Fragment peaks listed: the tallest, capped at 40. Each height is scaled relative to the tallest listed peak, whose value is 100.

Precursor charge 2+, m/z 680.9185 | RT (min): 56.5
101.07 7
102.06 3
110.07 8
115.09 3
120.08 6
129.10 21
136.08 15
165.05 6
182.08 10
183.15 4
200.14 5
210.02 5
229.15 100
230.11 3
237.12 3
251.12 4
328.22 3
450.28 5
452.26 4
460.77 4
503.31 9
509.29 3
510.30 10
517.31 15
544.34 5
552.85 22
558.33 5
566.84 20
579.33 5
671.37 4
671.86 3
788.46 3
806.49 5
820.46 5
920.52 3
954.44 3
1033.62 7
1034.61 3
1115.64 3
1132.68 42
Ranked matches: {"KALHEKVNIVPL": "99%"}
Modifications: none
Chemical formula: C63H109N17O16
Theoretical neutral mass: 1359.8238 Da
Precursor mass error: -1.0 ppm
Intensity explained: 59%
Source protein: Septin-5 (SEPTIN5, Q99719)
Residues: 176-187
Species: Homo sapiens
Neutral mass: 1359.822 Da
Cleavage: one end was not made by the enzyme
Residues the ladder does not order: K1-A2, L3-H4, K6-V7, P11-L12
Peak annotations: y2 +PL (229.15), y3 +V (328.22), b2 +KA (200.14), b4 +LH (450.28), b5 +E (579.33), b7 +KV (806.49), b8^2 +N (460.77), b9 +I (1033.62), b9^2 (517.31), b10 +V (1132.68), b10^2 (566.84), b8-NH3^2 (452.26), b10-NH3^2 (558.33), E immonium (102.06), H immonium (110.07)

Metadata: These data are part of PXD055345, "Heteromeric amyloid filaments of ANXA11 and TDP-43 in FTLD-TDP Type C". In terms of species, the sample is from Homo sapiens. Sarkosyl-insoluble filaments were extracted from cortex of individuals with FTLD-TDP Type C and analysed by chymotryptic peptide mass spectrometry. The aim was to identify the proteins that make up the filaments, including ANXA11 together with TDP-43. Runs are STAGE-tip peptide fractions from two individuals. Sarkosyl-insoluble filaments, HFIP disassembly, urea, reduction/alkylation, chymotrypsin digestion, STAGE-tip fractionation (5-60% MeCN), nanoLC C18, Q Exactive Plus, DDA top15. Proteins were cut into peptides with chymotrypsin. The measurements used Q Exactive Plus as the mass spectrometer and HCD for fragmentation.